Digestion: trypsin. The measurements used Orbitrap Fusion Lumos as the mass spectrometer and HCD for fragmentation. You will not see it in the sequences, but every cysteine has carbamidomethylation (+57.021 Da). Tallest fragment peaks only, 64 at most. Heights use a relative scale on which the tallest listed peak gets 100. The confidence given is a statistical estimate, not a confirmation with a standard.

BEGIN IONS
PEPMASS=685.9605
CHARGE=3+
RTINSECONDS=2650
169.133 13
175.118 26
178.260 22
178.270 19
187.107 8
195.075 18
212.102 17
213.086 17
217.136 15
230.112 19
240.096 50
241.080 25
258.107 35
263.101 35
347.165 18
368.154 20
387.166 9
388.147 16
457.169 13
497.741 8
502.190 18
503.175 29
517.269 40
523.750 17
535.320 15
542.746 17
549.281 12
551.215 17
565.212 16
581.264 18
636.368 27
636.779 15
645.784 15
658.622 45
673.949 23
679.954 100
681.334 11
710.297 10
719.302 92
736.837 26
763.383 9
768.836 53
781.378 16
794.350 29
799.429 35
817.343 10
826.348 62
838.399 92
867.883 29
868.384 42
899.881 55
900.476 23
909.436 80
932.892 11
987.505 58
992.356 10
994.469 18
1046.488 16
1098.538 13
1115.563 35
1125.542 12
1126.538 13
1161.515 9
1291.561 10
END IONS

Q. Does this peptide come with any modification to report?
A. Yes, it is modified: oxidation on M6.

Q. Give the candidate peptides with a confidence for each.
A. QEFDVM(+15.99)EDHAGTYGLGDR
Conf.: 0.99
Other candidates: -

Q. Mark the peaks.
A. 175.118 y1, 230.112 a2, 240.096 b2-18, 241.080 b2-17, 258.107 b2, 263.101 internal-FD, 347.165 y3, 387.166 b3-18, 388.147 b3-17, 502.190 b4-18, 503.175 b4-17, 517.269 y5, 523.750 y10^2, 565.212 b9-18^2, 581.264 y11^2, 636.779 y12-18^2, 645.784 y12^2, 679.954 prec-18^3, 710.297 y13-18^2, 719.302 y13^2, 736.837 y14-64^2, 768.836 y14^2, 781.378 y7, 794.350 y15-64^2, 817.343 y15-18^2, 826.348 y15^2, 838.399 y8, 867.883 y16-64^2, 868.384 y16-64^2 isotope, 899.881 y16^2, 909.436 y9, 992.356 b8-18, 1046.488 y10, 1161.515 y11
Likely also present: EQQSTYTFQLK/2 at m/z 686.84, with 535.320 y4, 636.368 y5, 799.429 y6, 900.476 y7, 987.505 y8, 1115.563 y9